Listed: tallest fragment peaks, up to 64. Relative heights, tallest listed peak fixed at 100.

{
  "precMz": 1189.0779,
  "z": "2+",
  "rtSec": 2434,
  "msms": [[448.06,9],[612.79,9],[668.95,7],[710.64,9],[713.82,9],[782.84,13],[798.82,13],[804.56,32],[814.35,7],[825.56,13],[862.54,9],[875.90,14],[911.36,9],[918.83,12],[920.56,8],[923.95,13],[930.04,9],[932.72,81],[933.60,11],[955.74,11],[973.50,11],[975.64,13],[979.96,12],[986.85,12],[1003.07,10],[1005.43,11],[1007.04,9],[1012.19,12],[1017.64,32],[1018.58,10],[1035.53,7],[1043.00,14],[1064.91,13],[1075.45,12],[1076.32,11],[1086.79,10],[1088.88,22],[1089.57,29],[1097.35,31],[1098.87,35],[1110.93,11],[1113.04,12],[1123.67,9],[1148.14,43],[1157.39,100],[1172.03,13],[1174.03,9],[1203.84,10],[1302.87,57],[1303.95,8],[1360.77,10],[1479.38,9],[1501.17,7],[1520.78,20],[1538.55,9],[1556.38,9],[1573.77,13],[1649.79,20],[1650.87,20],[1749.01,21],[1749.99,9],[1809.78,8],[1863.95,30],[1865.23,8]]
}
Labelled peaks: [(1075.45, "y9+"), (1360.77, "y12+"), (1573.77, "y14+"), (1809.78, "y16+"), (1097.35, "y20++"), (804.56, "b8+"), (1017.64, "b10+"), (1203.84, "b12+"), (1302.87, "b13+"), (1520.78, "b15+"), (1649.79, "b16+"), (825.56, "b16++"), (1749.01, "b17+"), (1863.95, "b18+"), (932.72, "b18++"), (1098.87, "b21++"), (911.36, "y8-NH3+"), (1018.58, "b10+ iso1"), (1076.32, "y9+ iso1"), (1303.95, "b13+ iso1"), (1650.87, "b16+ iso1"), (1749.99, "b17+ iso1")]
Shortlist:
#1 LAGKPTHVNVSVVM[Oxidation]AEVDGTC[Propionamide]Y	70%

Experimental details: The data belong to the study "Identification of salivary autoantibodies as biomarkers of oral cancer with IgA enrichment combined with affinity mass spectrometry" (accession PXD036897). The biological source of the sample is Homo sapiens. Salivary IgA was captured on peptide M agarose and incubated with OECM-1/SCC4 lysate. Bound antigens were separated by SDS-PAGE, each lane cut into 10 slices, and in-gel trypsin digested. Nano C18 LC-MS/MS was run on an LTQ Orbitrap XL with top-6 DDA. Sample conditions: run type: fraction series; strain: OECM-1 and SCC4 cell lysate (mixed); material: antigens immunoprecipitated with salivary IgA; treatment: pull-down with pooled salivary IgA (peptide M beads); extract: SDS-PAGE in-gel tryptic digest; fraction: gel slice 05. Peptides were produced with trypsin as the protease. Note that the data were acquired on LTQ Orbitrap XL with CID fragmentation. MS2 resolution: low (0.5 m/z tolerance).